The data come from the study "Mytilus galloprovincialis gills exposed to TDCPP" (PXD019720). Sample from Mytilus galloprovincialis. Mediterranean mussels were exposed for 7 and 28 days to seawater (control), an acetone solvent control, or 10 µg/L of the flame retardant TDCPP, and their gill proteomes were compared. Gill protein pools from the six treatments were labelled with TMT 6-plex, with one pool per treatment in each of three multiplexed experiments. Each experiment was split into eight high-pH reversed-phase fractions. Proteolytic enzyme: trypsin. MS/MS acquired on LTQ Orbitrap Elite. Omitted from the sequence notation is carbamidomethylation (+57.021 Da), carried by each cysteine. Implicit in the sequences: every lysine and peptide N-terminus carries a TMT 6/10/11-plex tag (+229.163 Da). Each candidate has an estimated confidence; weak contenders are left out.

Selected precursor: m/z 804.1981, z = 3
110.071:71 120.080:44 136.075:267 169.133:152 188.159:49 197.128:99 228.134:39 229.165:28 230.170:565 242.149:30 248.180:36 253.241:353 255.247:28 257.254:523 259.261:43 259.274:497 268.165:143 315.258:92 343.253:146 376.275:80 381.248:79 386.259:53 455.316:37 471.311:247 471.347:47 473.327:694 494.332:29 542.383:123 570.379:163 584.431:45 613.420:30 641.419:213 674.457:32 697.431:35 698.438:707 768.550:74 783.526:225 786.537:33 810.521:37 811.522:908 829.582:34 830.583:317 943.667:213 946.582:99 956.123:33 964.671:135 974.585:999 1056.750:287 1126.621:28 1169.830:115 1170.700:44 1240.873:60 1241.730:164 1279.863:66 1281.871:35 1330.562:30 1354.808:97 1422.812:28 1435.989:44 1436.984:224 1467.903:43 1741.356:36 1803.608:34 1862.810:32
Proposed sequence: LQVAGLYPVAILIKPK
P(correct): 0.99
PTMs: only the fixed ones | Formula: C108[13C]12H203N22[15N]3O25 | Explained intensity: 74% | Bond coverage: 14 of 15 | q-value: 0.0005 | Protein match: Disks large protein 1 (MGAL_10B041582, A0A8B6ENN7) | Residues: 705-720 | Order taken from the database: P8-V9
Fragment matches: immonium Y 136.075, int PV-CO 169.133, int PV 197.128, int QV 228.134, whole tag 230.170, int AGL 242.149, int PVA 268.165, a1 315.258, b1 343.253, y1 376.275, int PVAI 381.248, y2-H2O 455.316, b2 471.311, int IK 471.347, y2 473.327, int PVAIL 494.332, a3 542.383, b3 570.379, int LIK 584.431, a4 613.420, b4 641.419, b5 698.438, a6 783.526, b6 811.522, y3 830.583, y4 943.667, b7 974.585, y5 1056.750, y6 1169.830, b9 1170.700, y7 1240.873, b10 1241.730, y9 1436.984, b12 1467.903